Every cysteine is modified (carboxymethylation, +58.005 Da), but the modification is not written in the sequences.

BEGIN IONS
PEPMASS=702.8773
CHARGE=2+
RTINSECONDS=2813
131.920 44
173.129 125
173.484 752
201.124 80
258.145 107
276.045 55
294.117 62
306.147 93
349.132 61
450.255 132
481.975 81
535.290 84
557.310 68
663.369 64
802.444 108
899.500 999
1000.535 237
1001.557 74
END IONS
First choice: SLGFTPGPIGTTTR
ID confidence: fairly confident
Mods: none
Molecular formula: C62H101N17O20
Monoisotopic mass: 1403.7409 Da
Mass error: -0.6 ppm
Intensity explained: 61%
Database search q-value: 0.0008
Protein: LEM domain-containing protein (MEDL_29971, A0A8S3S4I4)
Position in protein: 98-111
Organism: Mytilus edulis
Order not shown by the fragments: S1-L2, G7-I9, G10-R14
Peak identities: 535.29 is y(5) | 802.44 is y(8) | 899.50 is y(9) | 450.26 is y(9)++ | 1000.54 is y(10) | 201.12 is b(2) | 258.15 is b(3) | 173.13 is a(2) | 306.15 is GFT internal

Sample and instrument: Organism(s): Mytilus edulis. Digestion was done with trypsin. Instrument of acquisition: Orbitrap Fusion.